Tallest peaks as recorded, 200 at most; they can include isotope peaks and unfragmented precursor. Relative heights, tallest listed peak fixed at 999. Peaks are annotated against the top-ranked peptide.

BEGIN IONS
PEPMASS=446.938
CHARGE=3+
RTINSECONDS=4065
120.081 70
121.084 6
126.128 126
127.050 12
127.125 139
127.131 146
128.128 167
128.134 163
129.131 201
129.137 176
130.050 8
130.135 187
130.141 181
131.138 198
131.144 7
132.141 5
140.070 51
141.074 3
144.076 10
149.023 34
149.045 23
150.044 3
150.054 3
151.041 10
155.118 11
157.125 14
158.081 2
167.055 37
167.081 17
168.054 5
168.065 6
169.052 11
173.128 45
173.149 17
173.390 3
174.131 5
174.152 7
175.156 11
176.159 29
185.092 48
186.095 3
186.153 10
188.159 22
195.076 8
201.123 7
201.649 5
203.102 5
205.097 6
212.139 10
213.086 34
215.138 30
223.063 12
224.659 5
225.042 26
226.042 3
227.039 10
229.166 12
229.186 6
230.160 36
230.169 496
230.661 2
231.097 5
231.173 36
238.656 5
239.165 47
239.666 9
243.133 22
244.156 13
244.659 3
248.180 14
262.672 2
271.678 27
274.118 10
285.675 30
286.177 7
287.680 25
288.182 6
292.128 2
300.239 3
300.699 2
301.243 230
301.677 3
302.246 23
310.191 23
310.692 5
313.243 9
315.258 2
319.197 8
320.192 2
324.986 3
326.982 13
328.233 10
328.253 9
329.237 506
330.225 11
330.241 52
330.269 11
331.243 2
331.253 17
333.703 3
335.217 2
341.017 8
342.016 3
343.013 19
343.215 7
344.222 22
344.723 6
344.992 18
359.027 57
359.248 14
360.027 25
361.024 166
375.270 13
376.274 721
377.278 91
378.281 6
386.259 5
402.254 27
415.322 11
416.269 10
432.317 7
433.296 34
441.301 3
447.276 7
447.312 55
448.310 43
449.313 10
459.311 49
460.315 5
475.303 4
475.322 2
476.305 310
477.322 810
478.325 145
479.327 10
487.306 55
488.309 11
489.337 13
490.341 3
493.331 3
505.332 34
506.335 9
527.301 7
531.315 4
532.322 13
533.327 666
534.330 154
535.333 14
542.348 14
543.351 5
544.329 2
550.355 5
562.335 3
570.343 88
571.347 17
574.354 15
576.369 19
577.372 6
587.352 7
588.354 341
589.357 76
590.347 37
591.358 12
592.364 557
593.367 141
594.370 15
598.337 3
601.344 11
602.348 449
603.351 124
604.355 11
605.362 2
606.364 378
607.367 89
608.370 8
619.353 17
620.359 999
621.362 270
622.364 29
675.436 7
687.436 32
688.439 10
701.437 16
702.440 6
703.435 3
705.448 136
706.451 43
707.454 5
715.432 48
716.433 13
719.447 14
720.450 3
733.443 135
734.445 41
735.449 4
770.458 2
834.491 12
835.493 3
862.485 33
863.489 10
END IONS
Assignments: y1 +K(tmt) at 376.27 | y2 +T at 477.32 | y2^2 at 239.17 | y3 +E at 606.36 | y4 +L at 719.45 | b1 +(tmt)-V at 329.24 | b2 +F at 476.31 | b3 +G at 533.33 | b4 +S at 620.36 | b5 +L at 733.44 | b6 +E at 862.49 | y1-NH3 at 359.25 | y2-H2O at 459.31 | y2-H2O^2 at 230.16 | y3-H2O at 588.35 | y4-H2O at 701.44 | b4-H2O at 602.35 | b5-H2O at 715.43 | a1 at 301.24 | a3 at 505.33 | a4 at 592.36 | a5 at 705.45 | a6 at 834.49 | int(SL-CO) at 173.13 | int(SL) at 201.12 | int(ET-CO) at 203.10 | int(FG) at 205.10 | int(ET-H2O) at 213.09 | int(LE-CO) at 215.14 | int(ET) at 231.10 | int(LE) at 243.13 | int(FGS-H2O) at 274.12 | int(FGS) at 292.13 | imm(F) at 120.08 | tag ion at 230.17 | tag reporter at 126.13 | tag reporter at 127.13 | tag reporter at 127.13 | tag reporter at 128.13 | tag reporter at 128.13 | tag reporter at 129.13 | tag reporter at 129.14 | tag reporter at 130.14 | tag reporter at 130.14 | tag reporter at 131.14 | tag reporter at 131.14 | imm(F) isotope at 121.08 | tag reporter isotope at 132.14 | int(SL-CO) isotope at 174.13 | y2-H2O^2 isotope at 230.66 | tag ion isotope at 231.17 | y2^2 isotope at 239.67 | a1 isotope at 302.25 | b1 isotope at 330.24 | b1 2nd isotope at 331.24 | y1 isotope at 377.28 | y1 2nd isotope at 378.28 | y2-H2O isotope at 460.32 | y2 isotope at 478.33 | y2 2nd isotope at 479.33 | a3 isotope at 506.34 | b3 isotope at 534.33 | b3 2nd isotope at 535.33 | y3-H2O isotope at 589.36 | a4 isotope at 593.37 | a4 2nd isotope at 594.37 | b4-H2O isotope at 603.35 | b4-H2O 2nd isotope at 604.36 | b4-H2O 3rd isotope at 605.36 | y3 isotope at 607.37 | y3 2nd isotope at 608.37 | b4 isotope at 621.36 | b4 2nd isotope at 622.36 | y4-H2O isotope at 702.44 | a5 isotope at 706.45 | a5 2nd isotope at 707.45 | b5-H2O isotope at 716.43 | y4 isotope at 720.45 | b5 isotope at 734.45 | b5 2nd isotope at 735.45 | a6 isotope at 835.49 | b6 isotope at 863.49
Candidate: (tmt)-VFGSLETK(tmt) - secure
Modified residues: a TMT 6/10/11-plex tag on the N-terminus and a TMT 6/10/11-plex tag on K8 | Formula: C56[13C]8H105N11[15N]2O17 | Bond coverage: 7 of 7 | Protein match: Voltage-dependent anion-selective channel (porin, Q94920) | Location: 53-60 | Organism: Drosophila melanogaster | Precursor neutral mass: 1337.792 Da | Order not shown by the fragments: none

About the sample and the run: The sample analysed here came from Drosophila melanogaster. The sample: run type: fraction series; strain: w1118; material: thorax (skeletal muscle), male; mixed conditions: age 1 week and 8 weeks; fraction: 4. Digestion enzyme: trypsin. Instrument: Orbitrap Fusion; fragmentation: HCD.